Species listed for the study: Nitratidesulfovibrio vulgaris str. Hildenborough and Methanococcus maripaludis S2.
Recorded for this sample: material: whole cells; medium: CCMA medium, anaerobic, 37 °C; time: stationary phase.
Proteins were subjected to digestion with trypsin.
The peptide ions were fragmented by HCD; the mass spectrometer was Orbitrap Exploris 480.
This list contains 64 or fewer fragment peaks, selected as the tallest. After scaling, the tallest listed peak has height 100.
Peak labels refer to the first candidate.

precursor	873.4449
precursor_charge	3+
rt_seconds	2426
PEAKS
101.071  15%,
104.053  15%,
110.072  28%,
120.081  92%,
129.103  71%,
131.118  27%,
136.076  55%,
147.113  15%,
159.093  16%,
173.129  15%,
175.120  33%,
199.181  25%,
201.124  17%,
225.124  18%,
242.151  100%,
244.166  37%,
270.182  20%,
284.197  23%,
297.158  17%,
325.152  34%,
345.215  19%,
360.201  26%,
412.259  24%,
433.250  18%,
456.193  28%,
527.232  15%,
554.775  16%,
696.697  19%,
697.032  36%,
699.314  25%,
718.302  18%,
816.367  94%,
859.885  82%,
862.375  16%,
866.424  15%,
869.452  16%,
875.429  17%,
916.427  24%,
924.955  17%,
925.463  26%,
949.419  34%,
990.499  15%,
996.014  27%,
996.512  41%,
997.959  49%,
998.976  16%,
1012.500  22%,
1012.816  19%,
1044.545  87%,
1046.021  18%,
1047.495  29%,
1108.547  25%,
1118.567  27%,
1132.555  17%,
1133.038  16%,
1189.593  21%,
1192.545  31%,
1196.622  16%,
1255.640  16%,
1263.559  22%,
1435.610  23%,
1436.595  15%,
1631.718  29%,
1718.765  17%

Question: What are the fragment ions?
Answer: y1 (175.120); y3 (360.201); y6 (699.314); y7 (862.375); y8 (949.419); y11 (1263.559); y13 (1435.610); y13^2 (718.302); y15 (1631.718); y15^2 (816.367); y16 (1718.765); y16^2 (859.885); y17^2 (916.427); y18^2 (997.959); y19^2 (1047.495); y21^2 (1132.555); b2 (242.151); b4 (412.259); b2-NH3 (225.124); int. IS-CO (173.129); int. IS (201.124); int. GLV (270.182); int. IGL (284.197); int. GLVY (433.250); imm(Q) (101.071); imm(H) (110.072); imm(Y) (136.076); imm(W) (159.093)

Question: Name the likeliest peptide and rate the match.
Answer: LQIGLVYISPVGDAGWSYSHDQGR (very high, 99%)

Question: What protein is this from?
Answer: Membrane protein, Bmp family (DVU_1067, Q72D62, Nitratidesulfovibrio vulgaris), residues 55 to 78.

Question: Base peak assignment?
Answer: Ion b2 is the peak at m/z 242.151: the first 2 residues (LQ), charge 1+.

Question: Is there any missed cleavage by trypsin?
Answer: No missed sites.

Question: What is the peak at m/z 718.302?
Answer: mz=718.302; ion=y13^2; description=the last 13 residues (GDAGWSYSHDQGR), charge 2+